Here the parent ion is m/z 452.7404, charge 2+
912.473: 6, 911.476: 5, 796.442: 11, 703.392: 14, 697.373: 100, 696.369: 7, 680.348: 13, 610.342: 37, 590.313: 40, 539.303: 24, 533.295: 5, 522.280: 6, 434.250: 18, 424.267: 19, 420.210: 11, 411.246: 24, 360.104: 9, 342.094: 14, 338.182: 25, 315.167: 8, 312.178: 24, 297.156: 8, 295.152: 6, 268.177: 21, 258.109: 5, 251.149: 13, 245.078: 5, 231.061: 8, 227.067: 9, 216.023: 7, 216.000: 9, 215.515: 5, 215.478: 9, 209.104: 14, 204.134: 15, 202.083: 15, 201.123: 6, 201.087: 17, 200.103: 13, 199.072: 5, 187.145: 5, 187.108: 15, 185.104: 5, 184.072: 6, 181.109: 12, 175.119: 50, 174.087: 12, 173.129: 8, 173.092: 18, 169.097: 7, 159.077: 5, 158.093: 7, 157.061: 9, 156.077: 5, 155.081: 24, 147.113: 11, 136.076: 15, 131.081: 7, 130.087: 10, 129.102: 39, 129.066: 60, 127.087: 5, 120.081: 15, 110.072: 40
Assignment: NSIGLSEGK (99%)
Modified residues: none
Elemental formula: C37H65N11O15
Precursor error: +0.1 ppm
Share of listed intensity explained: 21%
Bonds covered: 6 of 8
Residues the ladder does not order: N1-S2, S6-E7
Marked peaks:
912.473: 6 "unassigned", 911.476: 5 "unassigned", 796.442: 11 "unassigned", 703.392: 14 "y7", 697.373: 100 "unassigned", 696.369: 7 "unassigned", 680.348: 13 "unassigned", 610.342: 37 "unassigned", 590.313: 40 "y6", 539.303: 24 "unassigned", 533.295: 5 "y5", 522.280: 6 "unassigned", 434.250: 18 "unassigned", 424.267: 19 "unassigned", 420.210: 11 "y4", 411.246: 24 "unassigned", 360.104: 9 "unassigned", 342.094: 14 "unassigned", 338.182: 25 "unassigned", 315.167: 8 "b3", 312.178: 24 "unassigned", 297.156: 8 "b3-H2O", 295.152: 6 "unassigned", 268.177: 21 "unassigned", 258.109: 5 "unassigned", 251.149: 13 "unassigned", 245.078: 5 "unassigned", 231.061: 8 "unassigned", 227.067: 9 "unassigned", 216.023: 7 "unassigned", 216.000: 9 "unassigned", 215.515: 5 "unassigned", 215.478: 9 "unassigned", 209.104: 14 "unassigned", 204.134: 15 "y2", 202.083: 15 "b2", 201.123: 6 "unassigned", 201.087: 17 "unassigned", 200.103: 13 "unassigned", 199.072: 5 "unassigned", 187.145: 5 "unassigned", 187.108: 15 "y2-NH3", 185.104: 5 "unassigned", 184.072: 6 "b2-H2O", 181.109: 12 "unassigned", 175.119: 50 "unassigned", 174.087: 12 "a2", 173.129: 8 "unassigned", 173.092: 18 "unassigned", 169.097: 7 "unassigned", 159.077: 5 "unassigned", 158.093: 7 "unassigned", 157.061: 9 "unassigned", 156.077: 5 "unassigned", 155.081: 24 "unassigned", 147.113: 11 "y1", 136.076: 15 "unassigned", 131.081: 7 "unassigned", 130.087: 10 "y1-NH3", 129.102: 39 "y1-H2O", 129.066: 60 "unassigned", 127.087: 5 "unassigned", 120.081: 15 "unassigned", 110.072: 40 "unassigned"

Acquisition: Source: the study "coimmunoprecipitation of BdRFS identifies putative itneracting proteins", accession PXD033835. Sampled organism(s): Brachypodium distachyon. Recorded for this sample: material: leaf; health: healthy; extract: co-immunoprecipitation eluate, in-gel trypsin digest. The enzyme used for digestion was trypsin. The experiment used Q Exactive HF as its mass spectrometer. These are deconvoluted peaks, so an ion of higher charge, the precursor included, can appear at its 1+ m/z.